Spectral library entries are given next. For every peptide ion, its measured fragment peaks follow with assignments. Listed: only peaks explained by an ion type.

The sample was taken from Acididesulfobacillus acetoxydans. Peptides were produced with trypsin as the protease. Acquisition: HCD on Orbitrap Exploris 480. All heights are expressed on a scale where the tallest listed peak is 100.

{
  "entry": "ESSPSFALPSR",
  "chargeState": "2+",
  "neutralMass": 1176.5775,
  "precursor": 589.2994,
  "m_z": [102.056,120.082,157.098,167.083,175.120,185.093,185.130,189.089,199.072,286.106,342.182,359.205,403.200,437.745,516.288,543.328,690.398,777.429,874.482,961.523],
  "abundance": [19.3,24.7,24.6,15.9,35.8,40.3,10.5,11.3,26.5,18.5,11.6,100.0,14.1,65.0,10.5,93.5,87.6,80.9,92.7,17.9],
  "ann": ["a1","imm. F","internal-SP-CO","internal-SP-H2O","y1","internal-SP","internal-AL","a2","b2-H2O","b3-H2O","y3-NH3","y3","internal-PSFA","y8^2","internal-PSFAL","y5","y6","y7","y8","y9"]
}
Estimated probability: 99%